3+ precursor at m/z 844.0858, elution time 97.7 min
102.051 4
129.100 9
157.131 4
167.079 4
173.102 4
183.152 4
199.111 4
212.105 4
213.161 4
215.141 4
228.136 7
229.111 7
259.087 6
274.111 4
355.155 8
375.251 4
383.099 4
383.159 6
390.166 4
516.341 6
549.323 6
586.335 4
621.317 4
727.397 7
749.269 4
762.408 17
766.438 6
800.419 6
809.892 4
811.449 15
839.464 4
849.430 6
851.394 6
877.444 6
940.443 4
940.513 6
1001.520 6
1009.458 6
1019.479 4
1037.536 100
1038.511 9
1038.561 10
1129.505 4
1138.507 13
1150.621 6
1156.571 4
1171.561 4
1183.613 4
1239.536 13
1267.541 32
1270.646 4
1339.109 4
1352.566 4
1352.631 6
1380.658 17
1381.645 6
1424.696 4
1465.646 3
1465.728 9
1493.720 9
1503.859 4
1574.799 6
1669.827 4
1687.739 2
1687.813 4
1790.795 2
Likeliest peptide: RVFIMDSC[+57.0215]EELIPEYLNFVR (90%)
Molecular formula: C114H176N28O33S2
Matched intensity: 45%
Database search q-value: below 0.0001
Precursor neutral mass: 2529.236 Da
Order taken from the database: R1-D6, P13-E14, Y15-R20
Fragment matches: 228.136 = internal LN, 375.251 = a3, 390.166 = internal PEY, 762.408 = b6, 811.449 = y6, 849.430 = b7, 851.394 = b14-H2O²⁺, 1009.458 = b8, 1037.536 = y8, 1138.507 = b9, 1150.621 = y9, 1267.541 = b10, 1465.728 = a12, 1493.720 = b12

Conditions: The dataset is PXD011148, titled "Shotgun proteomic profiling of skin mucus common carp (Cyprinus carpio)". Taxonomy: Cyprinus carpio. Sample conditions: material: skin mucus; treatment: Ichthyophthirius multifiliis exposure by cohabitation; time: 1 day post-exposure; group: exposed 1 day. Protease used: trypsin. Measured on TripleTOF 5600.